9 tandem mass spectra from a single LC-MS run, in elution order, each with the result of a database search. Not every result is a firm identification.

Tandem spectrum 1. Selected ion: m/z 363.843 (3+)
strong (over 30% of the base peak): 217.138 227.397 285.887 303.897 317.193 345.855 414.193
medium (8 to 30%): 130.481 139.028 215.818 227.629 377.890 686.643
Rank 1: MLEDFHAAR [fairly confident, 90%]
Formula: C47H72N14O14S; Backbone bonds with an ion: 2 of 8
Peak assignments:
y3: 317.193
a2: 217.138
y7-H2O^2: 414.193
y4^2: 227.629

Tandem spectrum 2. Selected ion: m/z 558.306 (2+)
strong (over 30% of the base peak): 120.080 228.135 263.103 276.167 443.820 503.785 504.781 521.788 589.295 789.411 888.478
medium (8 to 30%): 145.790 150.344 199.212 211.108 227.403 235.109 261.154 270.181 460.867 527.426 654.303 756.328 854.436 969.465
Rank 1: VQVTVPTDTR [fairly confident, 90%]
Formula: C47H82N14O17; Backbone bonds with an ion: 4 of 9
Peak assignments:
y5: 589.295
b2: 228.135
y8: 888.478
y7: 789.411
y2: 276.167
b2-NH3: 211.108

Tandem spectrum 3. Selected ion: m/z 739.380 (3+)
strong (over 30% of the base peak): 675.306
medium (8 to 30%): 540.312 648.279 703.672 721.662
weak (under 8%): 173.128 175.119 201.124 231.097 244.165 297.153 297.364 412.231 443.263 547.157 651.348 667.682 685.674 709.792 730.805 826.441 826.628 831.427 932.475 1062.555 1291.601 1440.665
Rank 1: SIKNPSQAVTEETYQPQAPK [fairly confident, 90%]
Formula: C96H154N26O34; Backbone bonds with an ion: 8 of 19
Peak assignments:
b5: 540.312
y2: 244.165
b8: 826.441
y7: 831.427
a2: 173.128
y11: 1291.601
b4: 443.263
y8: 932.475
y6-NH3: 651.348
internal-PQA: 297.153
b2: 201.124

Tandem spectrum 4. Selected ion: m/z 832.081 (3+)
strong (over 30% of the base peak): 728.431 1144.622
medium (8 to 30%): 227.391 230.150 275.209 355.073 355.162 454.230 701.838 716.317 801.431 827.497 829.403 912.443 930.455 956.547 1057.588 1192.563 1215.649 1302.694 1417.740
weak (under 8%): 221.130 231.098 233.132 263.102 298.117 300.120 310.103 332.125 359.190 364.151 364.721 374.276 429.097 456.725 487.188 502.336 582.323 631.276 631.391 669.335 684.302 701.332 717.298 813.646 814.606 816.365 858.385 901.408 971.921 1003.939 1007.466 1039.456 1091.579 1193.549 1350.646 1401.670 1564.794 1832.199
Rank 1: TKENGGEITFDSASTEVPEQVKK [confident, 99%]
Formula: C106H172N28O41; Backbone bonds with an ion: 16 of 22
Peak assignments:
y6: 728.431
y10: 1144.622
y7: 827.497
y9: 1057.588
y8: 956.547
b9: 930.455
internal-VPEQ: 454.230
b8: 829.403
internal-PEQ: 355.162
b7: 716.317
y11: 1215.649
b11: 1192.563
y12: 1302.694
b2: 230.150
y13: 1417.740
b9-H2O: 912.443
y2: 275.209
y4: 502.336
internal-TE: 231.098
y3: 374.276
internal-TFD: 364.151
b9-H2O^2: 456.725
b3: 359.190
b12-H2O^2: 631.276
internal-PEQVK: 582.323
y14: 1564.794
y6^2: 364.721
internal-FD: 263.102

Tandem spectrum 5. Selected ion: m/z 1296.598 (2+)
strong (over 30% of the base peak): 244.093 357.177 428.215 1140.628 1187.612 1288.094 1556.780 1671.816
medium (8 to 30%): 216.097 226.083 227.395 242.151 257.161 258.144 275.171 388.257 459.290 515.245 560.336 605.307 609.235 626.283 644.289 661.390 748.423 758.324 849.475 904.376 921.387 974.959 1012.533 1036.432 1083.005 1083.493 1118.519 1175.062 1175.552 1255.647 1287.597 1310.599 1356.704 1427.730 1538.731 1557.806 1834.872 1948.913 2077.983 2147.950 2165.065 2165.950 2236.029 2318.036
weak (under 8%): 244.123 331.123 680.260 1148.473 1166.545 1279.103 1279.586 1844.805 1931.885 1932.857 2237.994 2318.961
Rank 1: NEIASENYDEATDKYTSTTALQK [confident, 99%]
Formula: C109H170N28O45; Backbone bonds with an ion: 20 of 22
Peak assignments:
b2: 244.093
b3: 357.177
y15: 1671.816
y10: 1140.628
y14: 1556.780
p-NH3^2: 1288.094
b4: 428.215
y2-NH3: 258.144
y2: 275.171
y9: 1012.533
y20^2: 1118.519
y8: 849.475
y13: 1427.730
y12: 1356.704
y7: 748.423
y17: 1948.913
y16: 1834.872
y4: 459.290
y20: 2236.029
y3: 388.257
a2: 216.097
y2-H2O: 257.161
y5: 560.336
y11: 1255.647
y19^2: 1083.005
y6: 661.390
b2-H2O: 226.083
p-H2O^2: 1287.597
b8: 921.387
b5: 515.245
b6: 644.289
b9: 1036.432
y21^2: 1175.062
y18: 2077.983
y17^2: 974.959
internal-LQ: 242.151
b6-H2O: 626.283
b7: 758.324
b8-NH3: 904.376
y19-NH3: 2147.950
b21: 2318.036
y17-NH3: 1931.885
b16: 1844.805
internal-SEN: 331.123
y21-NH3^2: 1166.545

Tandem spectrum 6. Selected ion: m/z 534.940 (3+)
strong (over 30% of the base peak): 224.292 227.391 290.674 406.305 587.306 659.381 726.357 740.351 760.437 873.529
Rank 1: GDGSIGENITENLKR [fairly confident, 90%]
Formula: C65H111N21O26; Backbone bonds with an ion: 4 of 14
Peak assignments:
y6: 760.437
y10^2: 587.306
y7: 873.529
y5: 659.381

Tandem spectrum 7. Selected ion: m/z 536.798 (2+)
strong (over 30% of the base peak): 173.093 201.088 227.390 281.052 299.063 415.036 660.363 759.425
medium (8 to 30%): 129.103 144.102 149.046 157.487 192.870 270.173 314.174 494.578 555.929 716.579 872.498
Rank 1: AELVDVVAEK [fairly confident, 90%]
Formula: C47H81N11O17; Backbone bonds with an ion: 3 of 9
Peak assignments:
b2: 201.088
a2: 173.093
y6: 660.363
y7: 759.425
y8: 872.498
b3: 314.174
y1-H2O: 129.103

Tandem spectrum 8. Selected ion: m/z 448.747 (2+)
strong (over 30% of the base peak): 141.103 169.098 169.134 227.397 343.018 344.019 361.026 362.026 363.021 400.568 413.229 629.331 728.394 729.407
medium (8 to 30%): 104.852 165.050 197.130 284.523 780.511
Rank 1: APVFSFTK [fairly confident, 90%]
Formula: C44H65N9O11; Backbone bonds with an ion: 3 of 7
Peak assignments:
y5: 629.331
y6: 728.394
b2: 169.098
y7^2: 413.229
a2: 141.103

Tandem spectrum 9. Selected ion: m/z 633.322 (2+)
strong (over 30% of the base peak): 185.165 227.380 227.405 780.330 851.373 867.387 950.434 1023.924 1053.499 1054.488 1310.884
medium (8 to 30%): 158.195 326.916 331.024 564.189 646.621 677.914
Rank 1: VLSVTDFAEER [tentative, 60%]
Peak assignments:
y9: 1053.499
y7: 867.387
a2: 185.165

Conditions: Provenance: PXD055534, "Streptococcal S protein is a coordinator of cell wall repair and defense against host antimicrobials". The sample comes from Streptococcus pneumoniae D39. The study examines how the conserved streptococcal S protein (Ess) coordinates cell wall repair and modification in Streptococcus pneumoniae. Proteins interacting with the S protein were identified by GFP-Trap pull-down of a GFP-Ess fusion strain compared with a strain expressing GFP alone as a negative control, followed by LC-MS/MS. Experimental condition: strain: D39; material: cell lysate; medium: C+Y medium; time: exponential phase (OD600 0.2); extract: GFP-Trap pull-down. Digest: trypsin. Tandem mass spectra were obtained on Orbitrap Exploris 480.